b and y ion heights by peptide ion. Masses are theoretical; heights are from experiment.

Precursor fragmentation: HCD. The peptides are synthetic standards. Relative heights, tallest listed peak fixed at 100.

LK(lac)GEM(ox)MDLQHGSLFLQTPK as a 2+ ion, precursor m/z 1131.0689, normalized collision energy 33
147.113	19	y1
244.166	100	y2
314.207	39	b2
345.213	45	y3
371.229	19	b3
473.272	12	y4
500.271	14	b4
564.314	3	y10^2
586.356	19	y5
647.307	4	b5
708.318	7	b12^2
733.424	16	y6
764.860	5	b13^2
778.347	3	b6
807.919	2	y14^2
838.395	5	b14^2
846.508	7	y7
881.437	6	y15^2
893.374	11	b7
933.540	8	y8
945.958	2	y16^2
974.469	13	y17^2
990.562	43	y9
1074.527	9	y18^2
1127.621	45	y10
1134.517	3	b9
1255.679	16	y11
1271.576	11	b10
1328.597	4	b11
1368.763	19	y12
1415.629	6	b12
1483.790	14	y13
1528.713	6	b13
1614.831	9	y14
1675.782	12	b14
1761.866	4	y15
1788.866	7	b15
1916.924	6	b16
1947.930	4	y17

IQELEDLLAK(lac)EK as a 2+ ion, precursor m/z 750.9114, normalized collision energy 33
147.113	9	y1
242.150	87	b2
276.155	13	y2
371.193	62	b3
476.271	57	y3
484.277	4	b4
547.309	73	y4
660.393	45	y5
728.346	4	b6
773.477	33	y6
841.430	3	b7
888.504	49	y7
1017.546	65	y8
1130.630	58	y9
1259.673	100	y10
1387.731	4	y11

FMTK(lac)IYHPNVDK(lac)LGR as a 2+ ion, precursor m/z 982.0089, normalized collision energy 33
175.119	4	y1
232.140	3	y2
279.116	8	b2
345.224	3	y3
380.164	3	b3
485.769	2	y8^2
545.341	21	y4
554.299	4	y9^2
580.280	10	b4
635.831	1	y10^2
660.367	4	y5
692.373	2	y11^2
693.364	6	b5
759.436	3	y6
792.431	4	y12^2
842.954	6	y13^2
856.427	4	b6
873.479	5	y7
908.475	2	y14^2
970.532	100	y8
993.486	7	b7
1107.591	35	y9
1204.582	1	b9
1270.654	41	y10
1383.738	13	y11
1418.677	3	b11
1583.854	3	y12
1684.902	4	y13

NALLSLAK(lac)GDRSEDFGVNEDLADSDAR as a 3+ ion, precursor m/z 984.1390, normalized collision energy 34
175.119	39	y1
186.087	51	b2
246.156	100	y2
299.171	94	b3
361.183	4	y3
412.255	8	b4
448.215	48	y4
499.287	4	b5
563.242	20	y5
634.279	19	y6
683.409	4	b7
747.363	44	y7
862.390	24	y8
948.422	14	y17^2
991.433	13	y9
1005.935	4	y18^2
1034.446	16	y19^2
1105.476	33	y10
1134.504	13	y20^2
1170.023	16	y21^2
1204.544	7	y11
1226.565	13	y22^2
1261.566	30	y12
1270.081	45	y23^2
1295.617	6	b24^2
1326.623	30	y24^2
1383.165	6	y25^2
1408.634	29	y13
1542.776	6	b14
1739.735	5	y16